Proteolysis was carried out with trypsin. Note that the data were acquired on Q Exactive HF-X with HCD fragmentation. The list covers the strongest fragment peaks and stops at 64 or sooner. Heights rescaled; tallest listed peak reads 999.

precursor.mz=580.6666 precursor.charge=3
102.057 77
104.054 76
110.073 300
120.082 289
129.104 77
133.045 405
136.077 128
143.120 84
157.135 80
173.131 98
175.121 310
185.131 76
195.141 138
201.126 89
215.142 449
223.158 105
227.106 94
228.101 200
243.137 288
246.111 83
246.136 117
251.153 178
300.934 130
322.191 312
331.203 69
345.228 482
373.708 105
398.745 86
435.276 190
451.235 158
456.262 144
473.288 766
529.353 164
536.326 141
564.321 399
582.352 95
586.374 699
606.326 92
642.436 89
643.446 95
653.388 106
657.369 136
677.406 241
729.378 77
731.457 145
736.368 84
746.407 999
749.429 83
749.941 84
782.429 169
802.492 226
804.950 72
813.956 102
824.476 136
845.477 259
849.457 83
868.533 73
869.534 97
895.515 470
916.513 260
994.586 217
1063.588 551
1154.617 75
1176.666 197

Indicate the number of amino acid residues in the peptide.
Residue count: 15.

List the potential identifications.
IEALHIFAVC(cam)LQGIR (confidence 99%)

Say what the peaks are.
746.407 is y6; 473.288 is y4; 586.374 is y5; 1063.588 is y9; 345.228 is y3; 895.515 is b8; 215.142 is a2; 133.045 is imm. C(cam); 564.321 is b5; 322.191 is ALH internal; 175.121 is y1; 110.073 is imm. H; 120.082 is imm. F; 243.137 is b2; 916.513 is y8; 845.477 is y7; 677.406 is b6; 994.586 is b9; 1176.666 is y10; 435.276 is ALHI internal; 251.153 is LH internal; 451.235 is EALH internal; 456.262 is y4-NH3; 536.326 is a5; 824.476 is b7; 657.369 is y11++; 223.158 is LH-CO internal; 373.708 is y6++; 813.956 is y14++; 749.429 is y13++; 157.135 is AL-CO internal; 102.057 is imm. E; 729.378 is y6-NH3; 185.131 is AL internal; 1154.617 is b10; 804.950 is y14-H2O++

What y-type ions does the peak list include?
y1, y3, y4, y5, y6, y7, y8, y9, y10, y11, y13 and y14.